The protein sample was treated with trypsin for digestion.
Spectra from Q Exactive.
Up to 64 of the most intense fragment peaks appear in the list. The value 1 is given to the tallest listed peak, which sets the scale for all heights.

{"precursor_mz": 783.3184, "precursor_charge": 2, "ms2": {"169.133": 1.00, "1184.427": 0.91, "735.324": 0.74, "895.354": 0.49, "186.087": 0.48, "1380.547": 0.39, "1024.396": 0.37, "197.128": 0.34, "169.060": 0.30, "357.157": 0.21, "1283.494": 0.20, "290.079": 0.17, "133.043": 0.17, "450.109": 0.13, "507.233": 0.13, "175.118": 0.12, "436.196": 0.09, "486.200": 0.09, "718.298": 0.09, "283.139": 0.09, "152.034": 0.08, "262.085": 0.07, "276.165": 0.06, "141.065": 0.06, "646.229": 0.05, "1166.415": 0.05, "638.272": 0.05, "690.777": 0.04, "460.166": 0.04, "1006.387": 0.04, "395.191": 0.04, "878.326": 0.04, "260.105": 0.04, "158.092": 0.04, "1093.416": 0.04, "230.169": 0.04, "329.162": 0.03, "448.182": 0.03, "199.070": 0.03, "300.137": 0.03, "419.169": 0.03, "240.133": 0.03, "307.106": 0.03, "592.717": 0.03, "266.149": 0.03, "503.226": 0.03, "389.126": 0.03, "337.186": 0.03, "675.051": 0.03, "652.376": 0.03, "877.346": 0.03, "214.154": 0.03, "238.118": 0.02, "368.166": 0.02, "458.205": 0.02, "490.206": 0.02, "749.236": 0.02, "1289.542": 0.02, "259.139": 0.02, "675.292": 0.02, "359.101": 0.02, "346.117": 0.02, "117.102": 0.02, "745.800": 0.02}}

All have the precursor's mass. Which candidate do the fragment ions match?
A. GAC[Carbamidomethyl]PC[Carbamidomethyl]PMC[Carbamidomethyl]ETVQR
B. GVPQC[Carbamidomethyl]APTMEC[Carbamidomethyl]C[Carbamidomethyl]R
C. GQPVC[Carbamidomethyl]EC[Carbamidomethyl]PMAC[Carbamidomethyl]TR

Answer: C
A count of matched b and y ions gives 1 for A, 4 for B and 17 for C.

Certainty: almost certain, 99%
Assignments:
  169.133 int PV-CO
  1184.427 y9
  735.324 y6
  895.354 y7
  186.087 b2
  1380.547 y11
  1024.396 y8
  197.128 int PV
  169.060 b2-NH3
  357.157 int PVC[Carbamidomethyl]
  1283.494 y10
  290.079 int C[Carbamidomethyl]E
  133.043 imm. C(cam)
  450.109 int C[Carbamidomethyl]EC[Carbamidomethyl]
  507.233 y4
  175.118 y1
  436.196 y3
  486.200 int PVC[Carbamidomethyl]E
  718.298 y6-NH3
  283.139 b3
  262.085 int C[Carbamidomethyl]T
  276.165 y2
  646.229 int PVC[Carbamidomethyl]EC[Carbamidomethyl]
  1166.415 y9-H2O
  638.272 y5
  690.777 y11^2+
  460.166 int C[Carbamidomethyl]PMA
  1006.387 y8-H2O
  878.326 y7-NH3
  260.105 int VC[Carbamidomethyl]
  158.092 a2
  448.182 y7^2+
  300.137 int PMA
  419.169 y3-NH3
  592.717 y9^2+
  389.126 int C[Carbamidomethyl]PM
  877.346 y7-H2O
  368.166 y6^2+
  490.206 y4-NH3
  259.139 y2-NH3
  745.800 y12-H2O^2+